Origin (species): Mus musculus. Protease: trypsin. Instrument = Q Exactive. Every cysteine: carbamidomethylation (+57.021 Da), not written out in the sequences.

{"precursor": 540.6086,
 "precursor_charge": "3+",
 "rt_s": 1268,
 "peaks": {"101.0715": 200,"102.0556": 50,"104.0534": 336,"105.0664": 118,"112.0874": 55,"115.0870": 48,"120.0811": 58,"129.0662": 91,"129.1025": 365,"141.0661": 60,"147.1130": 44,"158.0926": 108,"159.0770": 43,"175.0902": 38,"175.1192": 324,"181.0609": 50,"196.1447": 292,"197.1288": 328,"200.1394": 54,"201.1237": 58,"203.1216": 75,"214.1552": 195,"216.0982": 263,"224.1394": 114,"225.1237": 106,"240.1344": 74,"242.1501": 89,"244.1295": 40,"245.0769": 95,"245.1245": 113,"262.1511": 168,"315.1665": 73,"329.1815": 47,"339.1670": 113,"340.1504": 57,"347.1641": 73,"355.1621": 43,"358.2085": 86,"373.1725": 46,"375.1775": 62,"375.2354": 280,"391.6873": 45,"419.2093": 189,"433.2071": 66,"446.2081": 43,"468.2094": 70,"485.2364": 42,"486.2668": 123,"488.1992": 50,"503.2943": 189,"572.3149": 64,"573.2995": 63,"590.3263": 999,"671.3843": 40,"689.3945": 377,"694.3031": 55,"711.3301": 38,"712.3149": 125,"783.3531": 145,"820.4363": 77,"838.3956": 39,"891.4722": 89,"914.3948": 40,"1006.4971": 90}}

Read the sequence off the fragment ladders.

The precursor ion at m/z 540.6086 carries charge 3+, so its neutral mass is 1618.804 Da.

y ladder, read from the C-terminal end, beginning with water plus a proton (19.018):
y1 175.1192: +156.1014 = R
y2 262.1511: +87.0319 = S
y3 375.2354: +113.0843 = L/I
y4 503.2943: +128.0589 = Q
y5 590.3263: +87.0320 = S
y6 689.3945: +99.0682 = V
y7 820.4363: +131.0418 = M
y8 891.4722: +71.0359 = A
y9 1006.4971: +115.0249 = D
What is left from the last y ion to MH+: 613.31 = a gap of unknown composition

That gives <gap 613.31>DAMVSQLSR; these steps do not settle the rest. L = Leu or Ile.

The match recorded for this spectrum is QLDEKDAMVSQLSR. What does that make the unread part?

613.31 = QLDEK (calculated 613.307)
Its calculated mass is 1618.798 Da, and the precursor gives 1618.804.

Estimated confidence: 99%
Fragment ions: 175.1192 is y1, 262.1511 is y2, 375.2354 is y3, 503.2943 is y4, 590.3263 is y5, 689.3945 is y6, 820.4363 is y7, 891.4722 is y8, 1006.4971 is y9, 242.1501 is b2, 158.0926 is y1-NH3, 245.1245 is y2-NH3, 358.2085 is y3-NH3, 486.2668 is y4-NH3, 572.3149 is y5-H2O, 573.2995 is y5-NH3, 671.3843 is y6-H2O, 224.1394 is b2-H2O, 225.1237 is b2-NH3, 339.1670 is b3-H2O, 340.1504 is b3-NH3, 468.2094 is b4-H2O, 711.3301 is b6-H2O, 712.3149 is b6-NH3, 783.3531 is b7-NH3, 391.6873 is b7-H2O(2+), 914.3948 is b8-NH3, 101.0715 is a1, 214.1552 is a2, 329.1815 is a3, 201.1237 is internal-LS, 216.0982 is internal-SQ, 244.1295 is internal-KD, 245.0769 is internal-DE, 315.1665 is internal-KDA, 355.1621 is internal-DEK-H2O, 373.1725 is internal-DEK, 446.2081 is internal-KDAM, 488.1992 is internal-DEKD, 102.0556 is imm E, 104.0534 is imm M, 112.0874 is imm R-NH3